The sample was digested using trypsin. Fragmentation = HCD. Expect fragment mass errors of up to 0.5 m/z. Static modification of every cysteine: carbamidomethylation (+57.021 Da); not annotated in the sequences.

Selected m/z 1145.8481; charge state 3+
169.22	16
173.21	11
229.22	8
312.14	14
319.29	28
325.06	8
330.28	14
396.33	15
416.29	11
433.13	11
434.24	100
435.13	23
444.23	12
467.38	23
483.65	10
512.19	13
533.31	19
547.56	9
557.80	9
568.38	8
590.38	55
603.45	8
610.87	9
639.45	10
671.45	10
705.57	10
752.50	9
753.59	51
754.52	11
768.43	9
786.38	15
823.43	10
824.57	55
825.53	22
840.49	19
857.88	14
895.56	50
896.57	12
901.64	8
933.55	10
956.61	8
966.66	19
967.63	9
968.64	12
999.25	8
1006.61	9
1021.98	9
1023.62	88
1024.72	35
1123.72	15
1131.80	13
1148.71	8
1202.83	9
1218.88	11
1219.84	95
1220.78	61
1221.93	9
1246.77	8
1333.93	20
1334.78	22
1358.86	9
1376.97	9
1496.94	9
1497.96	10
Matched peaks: 319.29 [y3]; 434.24 [y4]; 533.31 [y5]; 590.38 [y6]; 753.59 [y7]; 824.57 [y8]; 895.56 [y9]; 966.66 [y10]; 1023.62 [y11]; 1219.84 [y13]; 1496.94 [y15]; 330.28 [b3]; 671.45 [b6]; 786.38 [b7]; 1148.71 [b10]; 416.29 [y4-H2O]; 1006.61 [y11-NH3]; 768.43 [b7-H2O]; 840.49 [b8-NH3]; 968.64 [b9-NH3]; 1358.86 [b12-NH3]; 173.21 [a2]; 435.13 [y4 13C]; 754.52 [y7 13C]; 825.53 [y8 13C]; 896.57 [y9 13C]; 1024.72 [y11 13C]; 1220.78 [y13 13C]
Peptide call: LSELNNDAQYNLNDTSM(+15.99)YNPVGAAAYGVN(+0.98)GDK 98%
Modifications: oxidation on M17 and deamidation on N29
Molecular formula: C145H219N39O56S
Monoisotopic mass: 3434.5209 Da
Mass error: +0.5 ppm
Bonds covered: 15 of 31
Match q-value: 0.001
From protein: Uncharacterized protein DR_1314 (DR_1314, Q9RUR8)
Species: Deinococcus radiodurans